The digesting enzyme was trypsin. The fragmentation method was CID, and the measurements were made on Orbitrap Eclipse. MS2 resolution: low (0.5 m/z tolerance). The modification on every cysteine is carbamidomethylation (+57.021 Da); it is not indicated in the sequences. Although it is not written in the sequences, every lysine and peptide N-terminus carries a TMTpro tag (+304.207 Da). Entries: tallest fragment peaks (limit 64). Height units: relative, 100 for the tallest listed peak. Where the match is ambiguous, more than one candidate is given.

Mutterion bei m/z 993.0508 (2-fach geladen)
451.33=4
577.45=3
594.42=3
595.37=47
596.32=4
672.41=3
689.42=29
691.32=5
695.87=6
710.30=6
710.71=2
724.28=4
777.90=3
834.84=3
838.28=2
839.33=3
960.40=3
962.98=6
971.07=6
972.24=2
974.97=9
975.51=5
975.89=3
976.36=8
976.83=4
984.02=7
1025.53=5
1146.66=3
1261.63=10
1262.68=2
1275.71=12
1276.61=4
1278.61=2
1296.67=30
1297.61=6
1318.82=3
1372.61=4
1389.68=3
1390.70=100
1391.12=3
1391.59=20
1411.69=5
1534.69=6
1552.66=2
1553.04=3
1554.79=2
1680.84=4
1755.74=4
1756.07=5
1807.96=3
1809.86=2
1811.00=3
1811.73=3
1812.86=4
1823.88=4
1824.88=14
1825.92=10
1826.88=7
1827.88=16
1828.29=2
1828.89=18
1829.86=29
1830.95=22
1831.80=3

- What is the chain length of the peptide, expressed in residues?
  The peptide has 12 residues.

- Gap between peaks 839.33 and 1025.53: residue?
  It works out to 186.20, which fits tryptophan (W) (residue mass 186.08).

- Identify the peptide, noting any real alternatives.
  LRDGLTWEDGSK [99%]

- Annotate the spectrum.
  451.33  y1
577.45  y3-H2O
595.37  y3
596.32  y3 iso1
672.41  b3-NH3
689.42  b3
710.30  y4
839.33  y5
984.02  precursor-H2O²⁺
1025.53  y6
1146.66  b7
1275.71  b8
1276.61  b8 iso1
1278.61  y9-H2O
1296.67  y9
1297.61  y9 iso1
1372.61  b9-H2O
1390.70  b9
1411.69  y10
1534.69  b11